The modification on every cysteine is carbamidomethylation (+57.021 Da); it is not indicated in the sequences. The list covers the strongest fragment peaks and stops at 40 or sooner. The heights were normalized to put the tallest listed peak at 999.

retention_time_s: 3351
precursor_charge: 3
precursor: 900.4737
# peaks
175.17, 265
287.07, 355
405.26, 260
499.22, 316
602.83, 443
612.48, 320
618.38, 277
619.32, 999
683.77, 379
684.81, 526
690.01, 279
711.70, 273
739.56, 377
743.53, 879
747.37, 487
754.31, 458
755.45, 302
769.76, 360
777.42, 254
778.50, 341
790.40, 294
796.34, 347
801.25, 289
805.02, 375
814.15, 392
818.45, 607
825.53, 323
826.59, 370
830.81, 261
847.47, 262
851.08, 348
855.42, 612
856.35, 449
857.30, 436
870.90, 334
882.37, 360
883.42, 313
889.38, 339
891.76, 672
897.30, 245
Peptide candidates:
1. KVEAALAAGDKETATVALAAAQPEM[+15.9949]AR (0.90)
Elemental formula: C114H195N33O40S
Calculated mass: 2698.3960 Da
Share of listed intensity explained: 29%
Cleavages seen: 10 of 26
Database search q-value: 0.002
Fragment matches: 175.17 = y1; 619.32 = y5; 747.37 = y6; 818.45 = y7; 889.38 = y8; 499.22 = b5; 612.48 = b6; 778.50 = b16(2+); 814.15 = b17(2+); 870.90 = b18(2+); 897.30 = b19-H2O(2+)

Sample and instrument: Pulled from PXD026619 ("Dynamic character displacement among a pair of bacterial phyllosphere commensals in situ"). The study covers Rhizobium sp. Leaf68 and Sphingomonas sp. Leaf257. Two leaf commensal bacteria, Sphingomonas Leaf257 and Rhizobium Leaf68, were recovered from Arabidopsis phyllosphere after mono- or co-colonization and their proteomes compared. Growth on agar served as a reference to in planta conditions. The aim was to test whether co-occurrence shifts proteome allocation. The peptides come from proteins digested with trypsin. Acquisition details: instrument Orbitrap Fusion, fragmentation HCD. Fragment tolerance: 0.5 m/z.